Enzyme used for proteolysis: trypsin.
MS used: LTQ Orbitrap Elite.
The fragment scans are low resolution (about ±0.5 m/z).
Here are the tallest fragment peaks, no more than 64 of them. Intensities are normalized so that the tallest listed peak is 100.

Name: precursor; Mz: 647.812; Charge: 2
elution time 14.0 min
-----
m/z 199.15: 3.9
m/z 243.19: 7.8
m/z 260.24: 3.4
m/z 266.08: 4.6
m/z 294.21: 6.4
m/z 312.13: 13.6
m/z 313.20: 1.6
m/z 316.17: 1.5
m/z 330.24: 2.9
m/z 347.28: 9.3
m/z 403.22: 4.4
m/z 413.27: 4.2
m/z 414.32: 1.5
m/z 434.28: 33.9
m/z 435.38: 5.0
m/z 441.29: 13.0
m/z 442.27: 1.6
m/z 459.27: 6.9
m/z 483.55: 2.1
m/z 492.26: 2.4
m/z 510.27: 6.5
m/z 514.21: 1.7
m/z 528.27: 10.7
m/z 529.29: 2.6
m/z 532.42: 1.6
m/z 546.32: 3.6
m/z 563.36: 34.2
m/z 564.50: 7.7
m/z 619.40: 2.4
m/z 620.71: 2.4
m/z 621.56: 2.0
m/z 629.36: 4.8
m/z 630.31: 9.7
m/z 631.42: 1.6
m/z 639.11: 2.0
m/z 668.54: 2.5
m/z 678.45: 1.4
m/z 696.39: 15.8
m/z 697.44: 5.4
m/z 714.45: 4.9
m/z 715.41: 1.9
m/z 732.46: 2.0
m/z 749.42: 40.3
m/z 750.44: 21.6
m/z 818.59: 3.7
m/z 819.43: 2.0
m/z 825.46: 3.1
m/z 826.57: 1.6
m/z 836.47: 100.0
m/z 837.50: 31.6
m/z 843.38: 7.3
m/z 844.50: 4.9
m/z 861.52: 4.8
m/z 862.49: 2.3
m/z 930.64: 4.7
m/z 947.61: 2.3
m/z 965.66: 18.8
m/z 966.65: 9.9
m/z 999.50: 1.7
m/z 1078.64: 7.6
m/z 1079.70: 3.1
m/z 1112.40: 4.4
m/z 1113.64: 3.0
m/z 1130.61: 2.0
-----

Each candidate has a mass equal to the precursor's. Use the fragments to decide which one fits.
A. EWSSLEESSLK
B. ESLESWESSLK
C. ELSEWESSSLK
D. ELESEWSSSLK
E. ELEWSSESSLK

ESLESWESSLK, labeled B. In terms of matched b and y ions, the counts are 8 for A, 14 for B, 10 for C, 7 for D and 7 for E.

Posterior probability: 99%
Annotation:
836.47,y7
749.42,y6
563.36,y5
434.28,y4
837.50,y7 isotope
750.44,y6 isotope
965.66,y8
312.13,b3-H2O
441.29,b4-H2O
528.27,b5-H2O
966.65,y8 isotope
347.28,y3
243.19,y2-NH3
564.50,y5 isotope
1078.64,y9
843.38,b7-H2O
459.27,b4
435.38,y4 isotope
714.45,b6-H2O
844.50,b7-H2O isotope
861.52,b7
199.15,b2-H2O
260.24,y2
1079.70,y9 isotope
529.29,b5-H2O isotope
862.49,b7 isotope
715.41,b6-H2O isotope
442.27,b4-H2O isotope